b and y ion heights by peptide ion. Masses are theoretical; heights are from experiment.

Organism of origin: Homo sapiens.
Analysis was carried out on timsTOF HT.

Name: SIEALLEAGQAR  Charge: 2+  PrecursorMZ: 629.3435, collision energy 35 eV
1) [431.236, 100%] = y4
2) [502.273, 63%] = y5
3) [631.316, 24%] = y6
4) [857.484, 47%] = y8
5) [928.521, 93%] = y9
6) [1057.564, 29%] = y10

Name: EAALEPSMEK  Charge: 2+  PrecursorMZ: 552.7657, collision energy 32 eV
1) [407.196, 100%] = y3
2) [494.228, 51%] = y4
3) [514.251, 28%] = b5
4) [591.281, 61%] = y5
5) [720.323, 36%] = y6
6) [833.407, 61%] = y7
7) [904.444, 25%] = y8
8) [958.419, 42%] = b9

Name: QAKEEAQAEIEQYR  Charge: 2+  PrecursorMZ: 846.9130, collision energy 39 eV
1) [466.241, 100%] = y3
2) [595.283, 85%] = y4
3) [657.320, 39%] = b6
4) [837.410, 57%] = y6
5) [1036.506, 43%] = y8
6) [1236.585, 96%] = y10
7) [1365.628, 44%] = y11

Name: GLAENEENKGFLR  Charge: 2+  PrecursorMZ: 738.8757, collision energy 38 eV
1) [371.193, 100%] = b4
2) [492.293, 80%] = y4
3) [614.278, 44%] = b6
4) [734.431, 54%] = y6
5) [863.473, 71%] = y7
6) [992.516, 71%] = y8
7) [1106.559, 54%] = y9
8) [1235.601, 70%] = y10
9) [1306.639, 60%] = y11

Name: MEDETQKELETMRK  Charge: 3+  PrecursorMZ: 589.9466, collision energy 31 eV
1) [303.214, 71%] = y2
2) [376.117, 58%] = b3
3) [535.302, 100%] = y4
4) [581.816, 60%] = y9++
5) [632.340, 43%] = y10++
6) [664.345, 31%] = y5
7) [696.861, 27%] = y11++
8) [754.375, 37%] = y12++
9) [777.429, 19%] = y6
10) [818.896, 30%] = y13++
11) [991.404, 24%] = b8
12) [1034.566, 17%] = y8

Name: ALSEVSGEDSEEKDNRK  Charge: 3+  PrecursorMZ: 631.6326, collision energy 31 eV
1) [417.257, 57%] = y3
2) [503.252, 97%] = y8++
3) [532.284, 59%] = y4
4) [653.797, 46%] = y11++
5) [697.313, 59%] = y12++
6) [746.847, 43%] = y13++
7) [789.421, 54%] = y6
8) [811.369, 56%] = y14++
9) [854.885, 100%] = y15++
10) [1393.619, 22%] = y12

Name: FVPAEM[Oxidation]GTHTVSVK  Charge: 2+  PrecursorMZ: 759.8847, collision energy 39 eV
1) [246.181, 70%] = y2
2) [247.144, 51%] = b2
3) [533.329, 100%] = y5
4) [670.388, 65%] = y6
5) [748.333, 38%] = b7
6) [771.436, 25%] = y7
7) [828.457, 27%] = y8
8) [975.493, 96%] = y9
9) [986.440, 90%] = b9
10) [1104.535, 47%] = y10
11) [1272.625, 55%] = y12

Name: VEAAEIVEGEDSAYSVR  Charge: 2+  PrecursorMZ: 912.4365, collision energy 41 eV
1) [361.219, 23%] = y3
2) [371.193, 56%] = b4
3) [500.235, 61%] = b5
4) [524.283, 45%] = y4
5) [613.319, 38%] = b6
6) [682.352, 70%] = y6
7) [712.388, 41%] = b7
8) [797.379, 45%] = y7
9) [841.430, 100%] = b8
10) [983.443, 31%] = y9
11) [1027.494, 27%] = b10
12) [1112.485, 28%] = y10
13) [1142.521, 95%] = b11
14) [1211.554, 73%] = y11
15) [1324.638, 27%] = y12
16) [1453.681, 26%] = y13

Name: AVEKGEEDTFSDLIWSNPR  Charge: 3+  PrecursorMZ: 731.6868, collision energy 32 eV
1) [272.172, 31%] = y2
2) [386.215, 47%] = y3
3) [386.709, 100%] = y6++
4) [428.250, 50%] = b4
5) [473.247, 83%] = y4
6) [553.754, 52%] = b10++
7) [597.270, 37%] = b11++
8) [614.314, 38%] = b6
9) [617.814, 90%] = y10++
10) [654.783, 45%] = b12++
11) [659.326, 60%] = y5
12) [711.325, 56%] = b13++
13) [743.357, 16%] = b7
14) [767.867, 53%] = b14++
15) [772.410, 23%] = y6
16) [858.384, 34%] = b8
17) [885.494, 39%] = y7
18) [904.423, 42%] = b16++
19) [959.432, 34%] = b9
20) [1000.521, 23%] = y8
21) [1087.553, 19%] = y9
22) [1308.559, 27%] = b12
23) [1421.643, 65%] = b13
24) [1534.727, 30%] = b14

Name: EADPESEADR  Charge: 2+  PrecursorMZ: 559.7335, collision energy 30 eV
1) [290.146, 41%] = y2
2) [316.114, 100%] = b3
3) [361.183, 28%] = y3
4) [413.167, 45%] = b4
5) [490.226, 33%] = y4
6) [577.258, 38%] = y5
7) [706.300, 13%] = y6
8) [803.353, 54%] = y7
9) [918.380, 34%] = y8

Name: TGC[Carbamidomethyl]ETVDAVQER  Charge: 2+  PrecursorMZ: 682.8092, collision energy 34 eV
1) [304.162, 55%] = y2
2) [319.107, 65%] = b3
3) [432.220, 52%] = y3
4) [448.150, 75%] = b4
5) [531.289, 68%] = y4
6) [549.197, 41%] = b5
7) [602.326, 23%] = y5
8) [717.353, 100%] = y6
9) [763.293, 44%] = b7
10) [816.421, 56%] = y7
11) [917.469, 44%] = y8
12) [933.398, 85%] = b9
13) [1046.511, 41%] = y9
14) [1263.563, 75%] = y11

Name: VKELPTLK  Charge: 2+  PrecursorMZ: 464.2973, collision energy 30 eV
1) [260.197, 67%] = y2
2) [357.213, 47%] = b3
3) [361.245, 57%] = y3
4) [458.297, 85%] = y4
5) [567.350, 15%] = b5
6) [571.381, 91%] = y5
7) [668.398, 100%] = b6
8) [700.424, 39%] = y6
9) [828.519, 78%] = y7

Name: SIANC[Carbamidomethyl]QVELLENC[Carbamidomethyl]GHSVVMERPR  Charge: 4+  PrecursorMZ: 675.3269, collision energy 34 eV
1) [201.123, 69%] = b2
2) [272.172, 47%] = y2
3) [386.203, 100%] = b4
4) [487.266, 55%] = y8++
5) [584.306, 64%] = y10++
6) [664.322, 49%] = y11++
7) [721.343, 59%] = y12++
8) [785.864, 62%] = y13++
9) [842.406, 62%] = y14++
10) [898.948, 16%] = y15++
11) [956.438, 64%] = b17++
12) [963.470, 46%] = y16++
13) [1013.004, 26%] = y17++
14) [1015.488, 47%] = b9
15) [1157.048, 78%] = y19++